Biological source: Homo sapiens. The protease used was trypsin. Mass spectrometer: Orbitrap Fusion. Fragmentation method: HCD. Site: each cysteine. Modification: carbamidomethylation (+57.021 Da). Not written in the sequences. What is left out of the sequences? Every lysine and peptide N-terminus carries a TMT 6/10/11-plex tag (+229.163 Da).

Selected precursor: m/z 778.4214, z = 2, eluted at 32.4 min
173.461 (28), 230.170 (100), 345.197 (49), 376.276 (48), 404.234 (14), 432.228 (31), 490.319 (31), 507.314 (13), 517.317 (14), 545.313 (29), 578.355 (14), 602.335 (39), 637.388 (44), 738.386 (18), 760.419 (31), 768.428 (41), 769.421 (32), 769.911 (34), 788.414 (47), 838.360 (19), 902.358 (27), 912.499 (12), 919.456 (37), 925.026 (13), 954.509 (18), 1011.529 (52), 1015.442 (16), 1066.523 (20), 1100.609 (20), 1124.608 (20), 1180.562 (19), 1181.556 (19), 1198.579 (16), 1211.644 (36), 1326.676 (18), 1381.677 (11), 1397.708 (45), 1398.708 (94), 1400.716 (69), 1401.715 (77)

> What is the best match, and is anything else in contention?
DSLGWMFNK (almost certain, 99%)

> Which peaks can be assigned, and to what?
376.276 -> y1 | 490.319 -> y2 | 637.388 -> y3 | 768.428 -> y4 | 954.509 -> y5 | 1011.529 -> y6 | 1124.608 -> y7 | 1211.644 -> y8 | 345.197 -> b1 | 432.228 -> b2 | 545.313 -> b3 | 602.335 -> b4 | 788.414 -> b5 | 919.456 -> b6 | 1066.523 -> b7 | 1180.562 -> b8 | 404.234 -> a2 | 517.317 -> a3 | 760.419 -> a5 | 769.421 -> precursor-18(2+) | 769.911 -> precursor-17(2+) | 230.170 -> cleaved tag | 1181.556 -> b8 isotope